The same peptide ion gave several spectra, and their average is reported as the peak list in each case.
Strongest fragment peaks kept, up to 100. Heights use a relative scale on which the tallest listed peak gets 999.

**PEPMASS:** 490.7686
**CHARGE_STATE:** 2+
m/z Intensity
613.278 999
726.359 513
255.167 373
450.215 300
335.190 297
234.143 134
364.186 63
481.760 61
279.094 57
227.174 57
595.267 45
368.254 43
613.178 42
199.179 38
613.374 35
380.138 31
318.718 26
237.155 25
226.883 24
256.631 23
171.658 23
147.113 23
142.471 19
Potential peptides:
* L[Formyl]LIYDTSK 99%
Formula: C45H73N9O15
Calculated monoisotopic mass: 979.5226 Da
Explained intensity: 91%
Peaks accounted for:
  147.113 y1
  234.143 y2
  335.190 y3
  450.215 y4
  613.278 y5
  726.359 y6
  255.167 b2
  368.254 b3
  595.267 y5-H2O
  237.155 b2-H2O
  227.174 a2
  481.760 precursor-H2O(2+)
  279.094 internal-YD
  380.138 internal-YDT

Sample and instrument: The technique used to fragment the peptides was HCD.